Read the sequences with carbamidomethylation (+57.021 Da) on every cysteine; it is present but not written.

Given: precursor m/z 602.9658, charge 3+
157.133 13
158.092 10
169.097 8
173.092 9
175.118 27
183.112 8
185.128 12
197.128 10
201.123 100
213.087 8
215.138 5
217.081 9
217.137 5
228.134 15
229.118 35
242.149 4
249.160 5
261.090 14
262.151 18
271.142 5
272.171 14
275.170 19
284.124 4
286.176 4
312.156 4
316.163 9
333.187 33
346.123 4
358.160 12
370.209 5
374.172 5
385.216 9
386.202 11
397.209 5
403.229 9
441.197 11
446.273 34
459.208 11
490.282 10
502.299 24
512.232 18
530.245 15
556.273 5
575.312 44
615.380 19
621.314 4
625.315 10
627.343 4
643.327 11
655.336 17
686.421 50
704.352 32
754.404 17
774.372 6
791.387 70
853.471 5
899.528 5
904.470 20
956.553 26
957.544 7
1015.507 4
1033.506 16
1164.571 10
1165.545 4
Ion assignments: 175.118 -> y1, 262.151 -> y2, 333.187 -> y3, 446.273 -> y4, 575.312 -> y5, 704.352 -> y6, 791.387 -> y7, 904.470 -> y8, 1033.506 -> y9, 229.118 -> b2, 358.160 -> b3, 459.208 -> b4, 530.245 -> b5, 643.327 -> b6, 774.372 -> b7, 158.092 -> y1-NH3, 316.163 -> y3-NH3, 1015.507 -> y9-H2O, 441.197 -> b4-H2O, 512.232 -> b5-H2O, 625.315 -> b6-H2O, 201.123 -> a2, 157.133 -> internal AL-CO, 173.092 -> internal TA, 185.128 -> internal AL, 217.081 -> internal SE, 261.090 -> internal ME, 286.176 -> internal TAL, 346.123 -> internal SEE, 374.172 -> internal LME
Putative IDs:
* DLETALMELSEELASR [very strong, 99%]
Modified residues: none
Molecular formula: C75H127N19O30S
Theoretical neutral mass: 1805.8717 Da
Error: +2.1 ppm
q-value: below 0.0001
Source protein: Glutathione-regulated potassium-efflux system protein (SPO1424, Q5LTJ0)
Organism: Ruegeria pomeroyi
Observed mass: 1805.876 Da
Residues the ladder does not order: D1-L2
Further peaks fit a co-eluting peptide: AAVQEGVVVGGGVALVQAGK (3+), giving 242.149 -> b3, 275.170 -> y3, 370.209 -> b4, 403.229 -> y4, 502.299 -> y5, 556.273 -> b6, 615.380 -> y6, 655.336 -> b7, 686.421 -> y7, 754.404 -> b8, 853.471 -> b9, 899.528 -> y10, 956.553 -> y11

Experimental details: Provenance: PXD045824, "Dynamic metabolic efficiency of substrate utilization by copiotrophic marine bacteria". Species listed for the study: Alteromonas macleodii and Ruegeria pomeroyi DSS-3. Sample conditions: strain: DSS-3; material: cells; medium: glucose + acetate. Protein digestion was performed with trypsin. Measured on Orbitrap Fusion.